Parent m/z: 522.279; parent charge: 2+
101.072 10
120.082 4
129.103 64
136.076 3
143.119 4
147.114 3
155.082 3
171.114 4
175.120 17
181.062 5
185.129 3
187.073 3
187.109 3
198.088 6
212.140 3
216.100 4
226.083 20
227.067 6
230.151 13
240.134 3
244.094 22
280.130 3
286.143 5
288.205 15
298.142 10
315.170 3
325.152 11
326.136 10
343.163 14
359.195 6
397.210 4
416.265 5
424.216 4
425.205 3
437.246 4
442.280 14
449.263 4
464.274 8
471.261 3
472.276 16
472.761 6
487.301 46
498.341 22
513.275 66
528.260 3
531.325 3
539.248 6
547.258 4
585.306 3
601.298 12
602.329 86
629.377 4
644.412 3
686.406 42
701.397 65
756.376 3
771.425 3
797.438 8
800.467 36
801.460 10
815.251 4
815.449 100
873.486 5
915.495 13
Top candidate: QDVVDAQIR (0.99)
Modified residues: none
Molecular formula: C43H74N14O16
Monoisotopic mass: 1042.5407 Da
Intensity explained: 52%
Cleavages seen: 8 of 8
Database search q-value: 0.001
Peptide ends: one end was not made by the enzyme
Order not fixed by the main ion series: none
Fragment matches: 101.07 (a1), 175.12 (y1), 187.07 (int. DA), 216.10 (a2), 226.08 (b2-H2O), 227.07 (b2-NH3), 244.09 (b2), 286.14 (int. VDA), 288.21 (y2), 315.17 (a3), 325.15 (b3-H2O), 326.14 (b3-NH3), 343.16 (b3), 416.27 (y3), 425.21 (b4-NH3), 487.30 (y4), 513.28 (parent-H2O^2), 539.25 (b5-H2O), 585.31 (y5-NH3), 602.33 (y5), 701.40 (y6), 800.47 (y7), 915.50 (y8)

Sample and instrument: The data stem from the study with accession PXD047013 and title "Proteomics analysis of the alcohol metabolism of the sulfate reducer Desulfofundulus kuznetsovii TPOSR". The sample was sourced from Desulfofundulus sp. TPOSR. The sample: strain: TPOSR (DSM 110707); genome: GCF_011393055.1; material: cells; time: mid-exponential phase. Protease: trypsin. How were the spectra acquired? On Orbitrap Exploris 480, using HCD.